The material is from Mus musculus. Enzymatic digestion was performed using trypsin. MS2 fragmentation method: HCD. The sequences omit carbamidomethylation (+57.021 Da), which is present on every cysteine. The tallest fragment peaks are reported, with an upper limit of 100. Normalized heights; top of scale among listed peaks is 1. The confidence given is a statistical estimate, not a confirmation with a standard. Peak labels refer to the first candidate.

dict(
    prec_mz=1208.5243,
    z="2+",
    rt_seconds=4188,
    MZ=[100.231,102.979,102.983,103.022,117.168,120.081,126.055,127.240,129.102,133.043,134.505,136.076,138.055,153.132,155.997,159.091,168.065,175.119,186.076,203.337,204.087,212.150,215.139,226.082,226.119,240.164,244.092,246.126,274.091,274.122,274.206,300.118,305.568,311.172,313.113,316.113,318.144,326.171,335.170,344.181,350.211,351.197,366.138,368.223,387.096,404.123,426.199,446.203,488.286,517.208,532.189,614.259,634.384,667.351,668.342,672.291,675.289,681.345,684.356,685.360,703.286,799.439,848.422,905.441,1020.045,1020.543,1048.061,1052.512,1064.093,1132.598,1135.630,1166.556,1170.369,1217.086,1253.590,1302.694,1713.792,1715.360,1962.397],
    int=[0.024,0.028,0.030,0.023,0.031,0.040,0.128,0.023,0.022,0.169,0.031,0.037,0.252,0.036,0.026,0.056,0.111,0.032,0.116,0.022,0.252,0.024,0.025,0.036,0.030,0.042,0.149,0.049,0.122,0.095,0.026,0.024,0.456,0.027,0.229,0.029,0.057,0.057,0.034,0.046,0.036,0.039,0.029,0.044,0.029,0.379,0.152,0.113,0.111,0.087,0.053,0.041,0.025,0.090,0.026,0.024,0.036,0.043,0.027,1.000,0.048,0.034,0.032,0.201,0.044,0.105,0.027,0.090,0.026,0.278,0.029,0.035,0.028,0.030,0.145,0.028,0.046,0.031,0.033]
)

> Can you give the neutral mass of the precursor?
Take the m/z, subtract 1.00728, multiply what remains by 2, and you get 2415.034 Da.

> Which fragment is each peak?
[(153.132, "y1"), (240.164, "y2"), (368.223, "y3"), (685.360, "y6"), (848.422, "y7"), (905.441, "y8"), (1052.512, "y9"), (1166.556, "y10"), (1253.590, "y11"), (1713.792, "y15"), (244.092, "b2"), (404.123, "b3"), (517.208, "b4"), (703.286, "b5"), (350.211, "y3-H2O"), (351.197, "y3-NH3"), (667.351, "y6-H2O"), (226.082, "b2-H2O"), (387.096, "b3-NH3"), (675.289, "a5"), (246.126, "CL-CO internal"), (274.122, "CL internal"), (318.144, "GYP internal"), (446.203, "MLSN internal"), (120.081, "imm(F)"), (133.043, "imm(C(cam))"), (136.076, "imm(Y)"), (159.091, "imm(W)")]

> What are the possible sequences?
NECLWTDMLSNFGYPGYQSK[Label:13C(6)]
How sure: strong, 90%
Competing matches: none found

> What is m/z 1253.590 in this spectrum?
The identity of the m/z 1253.590 peak is y11: the last 11 residues (SNFGYPGYQSK), charge 1+.

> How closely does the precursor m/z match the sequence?
The expected m/z is 1208.5376, making the error -11.0 ppm.

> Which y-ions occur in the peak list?
y1, y2, y3, y6, y7, y8, y9, y10, y11 and y15.

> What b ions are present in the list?
b2, b3, b4 and b5.